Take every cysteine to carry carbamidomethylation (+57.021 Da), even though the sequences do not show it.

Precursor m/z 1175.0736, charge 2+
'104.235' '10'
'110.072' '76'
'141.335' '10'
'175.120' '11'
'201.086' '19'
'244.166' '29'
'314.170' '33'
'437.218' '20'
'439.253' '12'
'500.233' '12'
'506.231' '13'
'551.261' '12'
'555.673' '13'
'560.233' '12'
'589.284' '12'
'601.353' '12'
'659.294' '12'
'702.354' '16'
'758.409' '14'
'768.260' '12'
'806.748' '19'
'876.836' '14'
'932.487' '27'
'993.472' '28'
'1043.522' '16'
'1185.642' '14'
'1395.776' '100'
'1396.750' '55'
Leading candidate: AELMDCSFPLLDGVVITDEPK, probable
Elemental formula: C103H165N23O35S2
Monoisotopic mass: 2348.1280 Da
Mass error: +2.0 ppm
Matched intensity: 39%
Backbone bonds with an ion: 8 of 20
Source protein: Malate dehydrogenase (Tb11.01.3040, Q383F3)
Organism: Trypanosoma brucei
Measured neutral mass: 2348.133 Da
Stretches of unproven order: A1-E2, M4-D5, C6-F8, P9-L10, L11-V15, T17-E19, P20-K21
Annotation:
m/z 1395.78: y13
m/z 314.17: b3
m/z 244.17: y2
m/z 201.09: b2
m/z 702.35: y6
m/z 1185.64: y11
m/z 589.28: y5
m/z 439.25: internal PLLD
m/z 560.23: b5

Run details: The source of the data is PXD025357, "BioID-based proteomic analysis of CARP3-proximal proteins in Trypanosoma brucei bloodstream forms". Biological source: Trypanosoma brucei. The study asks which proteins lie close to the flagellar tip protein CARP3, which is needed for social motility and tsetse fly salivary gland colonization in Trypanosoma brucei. Experimental condition: material: cells; time: bloodstream form. Proteins were cut into peptides with trypsin. The mass spectrometer used for acquisition was Q Exactive. These are deconvoluted peaks, so an ion of higher charge, the precursor included, can appear at its 1+ m/z.